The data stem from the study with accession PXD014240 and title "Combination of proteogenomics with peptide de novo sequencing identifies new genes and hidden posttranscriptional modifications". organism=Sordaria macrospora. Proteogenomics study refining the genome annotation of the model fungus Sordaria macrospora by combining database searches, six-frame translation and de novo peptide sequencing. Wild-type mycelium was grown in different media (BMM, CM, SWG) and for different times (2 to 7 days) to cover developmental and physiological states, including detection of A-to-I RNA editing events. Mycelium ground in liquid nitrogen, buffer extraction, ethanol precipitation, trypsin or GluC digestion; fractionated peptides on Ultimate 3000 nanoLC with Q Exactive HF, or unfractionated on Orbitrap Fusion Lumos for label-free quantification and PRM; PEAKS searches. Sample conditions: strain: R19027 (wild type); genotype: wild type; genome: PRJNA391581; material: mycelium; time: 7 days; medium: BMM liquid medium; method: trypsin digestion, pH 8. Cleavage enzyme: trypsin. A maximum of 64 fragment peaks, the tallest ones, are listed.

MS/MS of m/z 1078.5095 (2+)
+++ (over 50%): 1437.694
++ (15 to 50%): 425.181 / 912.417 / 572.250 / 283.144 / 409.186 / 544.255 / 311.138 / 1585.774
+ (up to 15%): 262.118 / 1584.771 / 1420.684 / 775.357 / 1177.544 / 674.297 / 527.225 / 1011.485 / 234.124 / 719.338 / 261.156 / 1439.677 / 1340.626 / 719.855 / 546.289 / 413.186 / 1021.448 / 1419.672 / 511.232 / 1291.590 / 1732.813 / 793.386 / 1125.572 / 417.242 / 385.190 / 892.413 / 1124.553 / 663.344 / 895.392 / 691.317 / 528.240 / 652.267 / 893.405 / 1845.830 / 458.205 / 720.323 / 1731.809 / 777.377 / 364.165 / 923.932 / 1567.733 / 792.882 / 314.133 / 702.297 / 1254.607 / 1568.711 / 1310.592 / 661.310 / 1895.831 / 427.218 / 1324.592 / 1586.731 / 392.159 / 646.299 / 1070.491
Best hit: YFNFFPSELVHNDEGVNK (confidence 99%)
Error: +1.6 ppm | Backbone bonds with an ion: 13 of 17 | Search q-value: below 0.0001 | Source protein: VOC domain-containing protein (SMACR_03010, A0A8S8ZFN0) | Organism: Sordaria macrospora | Residues the ladder does not order: Y1-F2, S7-E8, G15-V16, N17-K18
Fragment ions: 234.124 (FN-CO internal); 261.156 (y2); 262.118 (FN internal); 283.144 (a2); 311.138 (b2); 314.133 (PSE internal); 409.186 (FNF internal); 417.242 (y4); 425.181 (b3); 427.218 (PSEL internal); 544.255 (a4); 546.289 (y5); 572.250 (b4); 661.310 (y6); 663.344 (PSELVH internal); 702.297 (b5-NH3); 719.338 (y13++); 775.357 (y7); 792.882 (y14++); 895.392 (y8-NH3); 912.417 (y8); 1011.485 (y9); 1124.553 (y10); 1340.626 (y12); 1419.672 (y13-H2O); 1420.684 (y13-NH3); 1437.694 (y13); 1567.733 (y14-NH3); 1584.771 (y14); 1585.774 (y14 isotope); 1731.809 (y15); 1732.813 (y15 isotope); 1895.831 (b16)